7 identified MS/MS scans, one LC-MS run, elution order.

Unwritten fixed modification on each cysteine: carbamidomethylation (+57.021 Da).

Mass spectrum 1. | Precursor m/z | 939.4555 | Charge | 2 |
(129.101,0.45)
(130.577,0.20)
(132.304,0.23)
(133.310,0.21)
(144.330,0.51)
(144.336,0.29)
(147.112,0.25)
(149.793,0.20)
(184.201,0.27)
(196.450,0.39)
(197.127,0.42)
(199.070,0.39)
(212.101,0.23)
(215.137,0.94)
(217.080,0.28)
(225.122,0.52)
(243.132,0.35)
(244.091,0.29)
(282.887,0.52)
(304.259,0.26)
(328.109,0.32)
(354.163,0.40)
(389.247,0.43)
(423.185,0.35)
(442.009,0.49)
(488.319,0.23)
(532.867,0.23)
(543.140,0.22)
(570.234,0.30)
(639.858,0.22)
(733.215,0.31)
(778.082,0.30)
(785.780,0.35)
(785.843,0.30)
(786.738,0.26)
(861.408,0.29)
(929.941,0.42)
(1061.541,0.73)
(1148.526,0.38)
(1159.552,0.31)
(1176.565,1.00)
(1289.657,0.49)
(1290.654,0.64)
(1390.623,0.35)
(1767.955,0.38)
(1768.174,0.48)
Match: EIESEIDSEEDLVNKK selected as M+1
Est. probability: 90%
Mods: none | Theoretical neutral mass: 1875.8949 Da | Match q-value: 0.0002 | Order taken from the database: E1-I2, E3-E5, S8-L12, N14-K15
Peaks accounted for: y1-H2O at 129.10, y1 at 147.11, a2 at 215.14, b2-H2O at 225.12, b2 at 243.13, b3-H2O at 354.16, y3 at 389.25, y4 at 488.32, b5-H2O at 570.23, prec-H2O^2 at 929.94, y9 at 1061.54, y10 at 1176.57, y11 at 1289.66, y11+i at 1290.65

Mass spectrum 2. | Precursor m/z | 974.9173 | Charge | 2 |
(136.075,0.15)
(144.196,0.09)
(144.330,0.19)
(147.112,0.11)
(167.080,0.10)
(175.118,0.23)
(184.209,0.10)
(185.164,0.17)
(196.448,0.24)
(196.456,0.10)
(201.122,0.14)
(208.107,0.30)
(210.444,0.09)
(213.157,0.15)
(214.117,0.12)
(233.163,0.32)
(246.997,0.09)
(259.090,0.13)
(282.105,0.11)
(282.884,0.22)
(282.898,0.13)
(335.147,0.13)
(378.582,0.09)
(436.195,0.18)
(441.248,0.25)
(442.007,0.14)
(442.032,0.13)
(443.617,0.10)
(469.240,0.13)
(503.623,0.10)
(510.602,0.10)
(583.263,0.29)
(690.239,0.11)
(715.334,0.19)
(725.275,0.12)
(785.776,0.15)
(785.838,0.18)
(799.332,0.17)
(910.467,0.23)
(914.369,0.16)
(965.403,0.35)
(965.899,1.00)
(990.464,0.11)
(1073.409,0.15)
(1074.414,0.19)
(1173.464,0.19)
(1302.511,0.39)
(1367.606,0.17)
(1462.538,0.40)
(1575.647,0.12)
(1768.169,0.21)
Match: QPFICTQCNTDFTCR selected as M+1
Est. probability: 99%
Mods: only the fixed ones | Theoretical neutral mass: 1946.8073 Da | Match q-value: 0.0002 | Order taken from the database: Q1-I4, T6-Q7, C8-N9, T10-D11
Peaks accounted for: y1 at 175.12, b2-H2O at 208.11, y2 at 335.15, y3 at 436.20, b4-NH3 at 469.24, y4 at 583.26, y6 at 799.33, prec-H2O^2 at 965.40, prec-NH3^2 at 965.90, y8 at 1073.41, y8+i at 1074.41, y10 at 1302.51, y11 at 1462.54

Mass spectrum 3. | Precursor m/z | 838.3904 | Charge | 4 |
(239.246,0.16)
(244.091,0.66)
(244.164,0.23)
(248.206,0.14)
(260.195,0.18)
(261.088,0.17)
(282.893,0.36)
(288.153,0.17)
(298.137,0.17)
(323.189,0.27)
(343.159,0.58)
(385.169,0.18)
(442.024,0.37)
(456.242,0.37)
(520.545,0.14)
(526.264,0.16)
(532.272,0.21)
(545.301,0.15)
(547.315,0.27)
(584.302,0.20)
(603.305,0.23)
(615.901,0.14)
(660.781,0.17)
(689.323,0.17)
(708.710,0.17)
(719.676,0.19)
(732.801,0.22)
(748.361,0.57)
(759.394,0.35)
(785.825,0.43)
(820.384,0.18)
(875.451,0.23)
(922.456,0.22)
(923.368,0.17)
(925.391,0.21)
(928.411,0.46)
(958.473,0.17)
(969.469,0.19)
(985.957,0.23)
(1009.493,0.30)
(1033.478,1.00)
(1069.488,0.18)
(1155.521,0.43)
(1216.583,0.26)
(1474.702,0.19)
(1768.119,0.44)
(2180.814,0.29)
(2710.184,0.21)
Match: SISPAQGEQAAGDAPITDGWSHYSYPDSAGGKK selected as M+2
Est. probability: 90%
Mods: none | Theoretical neutral mass: 3347.5331 Da | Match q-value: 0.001 | Order taken from the database: S1-S3, P4-A5, G7-A10, A11-A14, P15-I16, T17-D18, G19-Y23, P26-D27, S28-K33
Peaks accounted for: int. AGD at 244.09, b3 at 288.15, b5 at 456.24, y6 at 547.32, b6 at 584.30, y19^3 at 689.32, y8 at 759.39, y15^2 at 820.38, y9 at 922.46, y17^2 at 928.41, b10 at 969.47, y10 at 1009.49, y19^2 at 1033.48, y11-NH3 at 1155.52

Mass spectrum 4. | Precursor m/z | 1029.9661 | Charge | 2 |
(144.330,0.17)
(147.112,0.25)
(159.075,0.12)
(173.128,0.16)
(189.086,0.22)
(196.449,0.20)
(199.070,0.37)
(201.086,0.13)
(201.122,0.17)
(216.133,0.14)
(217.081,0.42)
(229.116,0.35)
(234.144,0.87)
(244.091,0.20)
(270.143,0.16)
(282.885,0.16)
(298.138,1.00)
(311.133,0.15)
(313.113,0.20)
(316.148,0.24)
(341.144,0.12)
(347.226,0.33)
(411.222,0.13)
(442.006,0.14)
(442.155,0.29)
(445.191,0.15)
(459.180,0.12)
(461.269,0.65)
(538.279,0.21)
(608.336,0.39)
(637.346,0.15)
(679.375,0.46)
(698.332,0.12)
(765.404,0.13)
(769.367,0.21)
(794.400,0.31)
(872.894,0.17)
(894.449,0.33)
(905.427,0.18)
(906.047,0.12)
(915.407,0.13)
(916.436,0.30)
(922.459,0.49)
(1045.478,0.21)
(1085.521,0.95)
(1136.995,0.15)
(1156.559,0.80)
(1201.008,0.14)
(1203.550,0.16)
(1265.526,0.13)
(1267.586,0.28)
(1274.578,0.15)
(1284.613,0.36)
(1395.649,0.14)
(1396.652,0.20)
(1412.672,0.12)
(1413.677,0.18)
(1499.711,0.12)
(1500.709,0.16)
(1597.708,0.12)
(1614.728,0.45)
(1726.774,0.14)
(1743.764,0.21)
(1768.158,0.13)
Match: DTVEN(deam)SQQAYQDAFNISK
Est. probability: 95%
Mods: deamidation on N5 | Theoretical neutral mass: 2057.9178 Da | Order taken from the database: D1-T2
Peaks accounted for: y1 at 147.11, int. TV-CO at 173.13, a2 at 189.09, b2-H2O at 199.07, int. TV at 201.12, y2-H2O at 216.13, b2 at 217.08, int. VE at 229.12, y2 at 234.14, int. QD at 244.09, b3-H2O at 298.14, b3 at 316.15, y3 at 347.23, b4 at 445.19, int. N(deam)SQQ at 459.18, y4 at 461.27, y5 at 608.34, y6 at 679.38, y12-NH3^2 at 698.33, y7 at 794.40, y8-NH3 at 905.43, y8 at 922.46, y9 at 1085.52, y10 at 1156.56, b11 at 1265.53, y11-NH3 at 1267.59, y11 at 1284.61, y12-NH3 at 1395.65, y12-NH3+i at 1396.65, y12 at 1412.67, y12+i at 1413.68, y13 at 1499.71, y13+i at 1500.71, y14-NH3 at 1597.71, y14 at 1614.73, y15 at 1743.76

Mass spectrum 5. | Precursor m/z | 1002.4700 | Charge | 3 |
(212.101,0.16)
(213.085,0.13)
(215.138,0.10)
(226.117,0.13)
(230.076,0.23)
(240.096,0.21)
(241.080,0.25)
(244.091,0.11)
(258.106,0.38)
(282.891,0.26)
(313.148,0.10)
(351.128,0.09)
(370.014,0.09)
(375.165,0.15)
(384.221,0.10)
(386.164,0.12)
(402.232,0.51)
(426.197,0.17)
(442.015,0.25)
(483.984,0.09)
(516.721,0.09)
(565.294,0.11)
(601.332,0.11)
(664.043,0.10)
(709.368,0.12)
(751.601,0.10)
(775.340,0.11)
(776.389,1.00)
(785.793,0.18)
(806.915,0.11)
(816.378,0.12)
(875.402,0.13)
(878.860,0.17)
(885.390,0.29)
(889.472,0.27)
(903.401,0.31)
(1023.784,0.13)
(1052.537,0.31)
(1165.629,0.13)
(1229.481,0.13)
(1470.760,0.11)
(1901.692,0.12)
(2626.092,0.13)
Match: QGSETTDALPQSSTCSSTLYLPNYPSAK selected as M+2
Est. probability: 90%
Mods: only the fixed ones | Theoretical neutral mass: 3002.3815 Da | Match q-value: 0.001 | Order taken from the database: Q1-L9, P10-T18, P22-N23, P25-K28
Peaks accounted for: int. PQS at 313.15, int. PNY at 375.17, y4-H2O at 384.22, y4 at 402.23, y5 at 565.29, y7 at 776.39, a9 at 875.40, b9-H2O at 885.39, y8 at 889.47, b9 at 903.40, y9 at 1052.54, y10 at 1165.63

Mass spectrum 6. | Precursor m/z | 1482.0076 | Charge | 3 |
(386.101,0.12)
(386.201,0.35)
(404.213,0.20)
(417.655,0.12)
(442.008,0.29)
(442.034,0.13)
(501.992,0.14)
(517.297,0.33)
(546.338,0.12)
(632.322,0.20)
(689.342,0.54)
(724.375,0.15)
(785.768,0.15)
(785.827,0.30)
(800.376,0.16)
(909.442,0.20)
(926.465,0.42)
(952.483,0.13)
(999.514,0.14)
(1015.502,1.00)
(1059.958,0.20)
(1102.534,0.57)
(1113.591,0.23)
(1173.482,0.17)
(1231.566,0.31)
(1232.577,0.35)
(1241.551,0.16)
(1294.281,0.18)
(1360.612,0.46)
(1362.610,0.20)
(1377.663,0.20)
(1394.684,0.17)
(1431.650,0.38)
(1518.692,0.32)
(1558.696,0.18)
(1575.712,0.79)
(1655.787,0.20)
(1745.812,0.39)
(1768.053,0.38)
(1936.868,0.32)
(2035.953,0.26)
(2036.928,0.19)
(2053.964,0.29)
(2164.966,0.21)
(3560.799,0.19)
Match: QLQEDVGRPEELTEEAEVEEEEEGLGSAEESPTQGDIEQK selected as M+1
Est. probability: 90%
Mods: none | Theoretical neutral mass: 4441.9892 Da | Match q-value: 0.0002 | Order taken from the database: Q1-R8, P9-L12, T13-E23, G24-L25, P32-Q34, E38-K40
Peaks accounted for: y3-H2O at 386.20, y3 at 404.21, y4 at 517.30, y5 at 632.32, y6 at 689.34, y7-NH3 at 800.38, b8-NH3 at 909.44, b8 at 926.47, y9 at 1015.50, y10 at 1102.53, y11 at 1231.57, y11+i at 1232.58, y12 at 1360.61, b12-NH3 at 1377.66, b12 at 1394.68, y13 at 1431.65, y14 at 1518.69, y15 at 1575.71, y17 at 1745.81, b17-NH3 at 1936.87, b18-NH3 at 2035.95, b19-NH3 at 2164.97

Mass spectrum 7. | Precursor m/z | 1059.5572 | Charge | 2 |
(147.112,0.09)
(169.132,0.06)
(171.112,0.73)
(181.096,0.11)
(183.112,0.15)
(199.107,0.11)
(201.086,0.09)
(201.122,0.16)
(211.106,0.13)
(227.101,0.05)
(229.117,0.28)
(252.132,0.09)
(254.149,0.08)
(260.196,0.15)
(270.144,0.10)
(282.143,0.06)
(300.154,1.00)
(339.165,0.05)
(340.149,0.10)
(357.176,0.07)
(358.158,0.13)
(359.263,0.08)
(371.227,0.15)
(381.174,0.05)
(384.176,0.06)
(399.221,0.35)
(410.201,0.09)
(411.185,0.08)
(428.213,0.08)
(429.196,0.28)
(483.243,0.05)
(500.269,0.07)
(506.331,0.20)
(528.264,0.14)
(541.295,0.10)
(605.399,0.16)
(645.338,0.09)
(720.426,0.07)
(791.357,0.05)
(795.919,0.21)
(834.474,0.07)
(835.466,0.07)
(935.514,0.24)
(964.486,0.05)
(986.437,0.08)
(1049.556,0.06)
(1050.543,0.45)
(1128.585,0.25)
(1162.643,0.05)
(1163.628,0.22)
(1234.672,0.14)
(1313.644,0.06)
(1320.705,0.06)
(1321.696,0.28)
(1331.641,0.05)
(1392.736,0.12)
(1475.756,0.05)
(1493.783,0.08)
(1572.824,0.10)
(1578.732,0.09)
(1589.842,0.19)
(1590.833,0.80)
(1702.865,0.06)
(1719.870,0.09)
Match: AVEVEPTASALN(deam)TNDVFVLK
Est. probability: 98%
Mods: deamidation on N12 | Theoretical neutral mass: 2117.0892 Da | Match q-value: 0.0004 | Order taken from the database: A1-V2
Peaks accounted for: y1 at 147.11, b2 at 171.11, int. PT-H2O at 181.10, int. PT at 199.11, int. VE-CO at 201.12, int. VE-H2O at 211.11, int. EP at 227.10, int. VE at 229.12, int. PTA-H2O at 252.13, y2 at 260.20, int. PTA at 270.14, b3-H2O at 282.14, b3 at 300.15, int. EVE-H2O at 340.15, int. PTAS at 357.18, int. EVE at 358.16, y3 at 359.26, a4 at 371.23, b4 at 399.22, int. PTASA at 428.21, a5 at 500.27, y4 at 506.33, b5 at 528.26, int. PTASAL at 541.30, y5 at 605.40, y6 at 720.43, y15^2 at 795.92, y7 at 834.47, y8 at 935.51, y9 at 1050.54, y10 at 1163.63, y11 at 1234.67, y12 at 1321.70, y13 at 1392.74, y14-H2O at 1475.76, y14 at 1493.78, y15-H2O at 1572.82, y15 at 1590.83, y16 at 1719.87

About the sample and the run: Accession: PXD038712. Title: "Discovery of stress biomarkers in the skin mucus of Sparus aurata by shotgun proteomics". Sample organism: Sparus aurata. Digestion enzyme: trypsin. Instrument: Q Exactive.